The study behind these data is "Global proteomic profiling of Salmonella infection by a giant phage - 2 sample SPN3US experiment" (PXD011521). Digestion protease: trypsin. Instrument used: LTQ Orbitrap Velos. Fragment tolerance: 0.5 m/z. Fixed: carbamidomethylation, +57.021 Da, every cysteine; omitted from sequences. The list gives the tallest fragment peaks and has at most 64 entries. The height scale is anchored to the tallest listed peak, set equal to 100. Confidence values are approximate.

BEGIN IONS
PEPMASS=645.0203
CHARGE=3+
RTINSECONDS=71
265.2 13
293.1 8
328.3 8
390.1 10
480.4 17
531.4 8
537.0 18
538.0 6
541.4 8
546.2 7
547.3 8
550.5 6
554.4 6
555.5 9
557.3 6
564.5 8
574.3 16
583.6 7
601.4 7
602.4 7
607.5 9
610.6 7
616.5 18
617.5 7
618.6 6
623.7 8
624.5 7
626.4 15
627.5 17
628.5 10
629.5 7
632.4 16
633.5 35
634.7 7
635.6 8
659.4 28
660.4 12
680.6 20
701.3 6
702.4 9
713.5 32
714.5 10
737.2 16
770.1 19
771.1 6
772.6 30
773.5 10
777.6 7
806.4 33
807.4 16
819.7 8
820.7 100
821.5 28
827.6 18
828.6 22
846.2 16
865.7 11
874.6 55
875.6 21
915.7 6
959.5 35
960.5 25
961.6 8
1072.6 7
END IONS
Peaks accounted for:
531.4,y5
602.4,y6 +A
659.4,y7 +G
806.4,y8 +F
616.5,y13 2+
680.6,y14 2+ +K
737.2,y15 2+ +L
772.6,y16 2+ +A
846.2,y17 2+ +M(ox)
874.6,y18 2+ +G
583.6,y18 3+
390.1,b4
574.3,b6 +AL
702.4,b7 +K
557.3,b6-NH3
555.5,b12-H2O 2+
564.5,b12 2+ or y17 3+
865.7,b18 2+ or y18-H2O 2+
660.4,y7 isotope
807.4,y8 isotope
Possible sequences:
1. NAGM(ox)ALKPGGTLFGATILGK, 99%
Molecular formula: C86H145N23O25S | Explained intensity: 34% | Neutral mass: 1932.039 Da | Order not fixed by the main ion series: N1-A2, P8-L12, T16-K20